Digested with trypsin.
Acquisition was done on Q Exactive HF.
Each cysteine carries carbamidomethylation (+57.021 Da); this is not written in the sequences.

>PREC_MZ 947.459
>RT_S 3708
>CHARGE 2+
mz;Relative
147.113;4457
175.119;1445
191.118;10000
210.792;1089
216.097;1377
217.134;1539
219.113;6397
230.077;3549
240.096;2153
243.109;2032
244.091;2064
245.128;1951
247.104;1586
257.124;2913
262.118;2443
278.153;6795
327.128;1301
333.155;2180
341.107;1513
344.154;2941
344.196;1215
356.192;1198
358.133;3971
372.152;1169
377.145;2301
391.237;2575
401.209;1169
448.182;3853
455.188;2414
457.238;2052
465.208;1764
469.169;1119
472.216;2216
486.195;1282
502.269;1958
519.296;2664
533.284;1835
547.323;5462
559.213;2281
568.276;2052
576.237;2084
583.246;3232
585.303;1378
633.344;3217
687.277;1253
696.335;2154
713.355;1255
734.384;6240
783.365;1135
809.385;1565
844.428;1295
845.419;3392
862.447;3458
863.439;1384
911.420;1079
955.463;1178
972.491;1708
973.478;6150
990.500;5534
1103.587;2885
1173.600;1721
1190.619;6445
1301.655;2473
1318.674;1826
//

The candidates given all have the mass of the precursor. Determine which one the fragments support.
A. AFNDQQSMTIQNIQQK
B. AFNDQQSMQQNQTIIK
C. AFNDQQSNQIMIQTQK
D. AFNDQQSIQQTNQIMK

AFNDQQSIQQTNQIMK, listed as D.

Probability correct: 0.99
Assignments: 147.113 y1 | 191.118 a2 | 216.097 int(QS) | 219.113 b2 | 230.077 int(ND) | 243.109 int(NQ) | 244.091 int(DQ) | 257.124 int(QQ) | 262.118 int(FN) | 278.153 y2 | 333.155 b3 | 344.154 int(QQS) | 356.192 int(NQI) | 358.133 int(NDQ) | 372.152 int(DQQ) | 377.145 int(FND) | 391.237 y3 | 448.182 b4 | 457.238 int(QQSI) | 472.216 int(QQTN) | 486.195 int(NDQQ) | 502.269 y4-NH3 | 519.296 y4 | 559.213 b5-NH3 | 576.237 b5 | 633.344 y5 | 687.277 b6-NH3 | 734.384 y6 | 844.428 y7-H2O | 845.419 y7-NH3 | 862.447 y7 | 972.491 y8-H2O | 973.478 y8-NH3 | 990.500 y8 | 1103.587 y9 | 1173.600 y10-NH3 | 1190.619 y10 | 1301.655 y11-NH3 | 1318.674 y11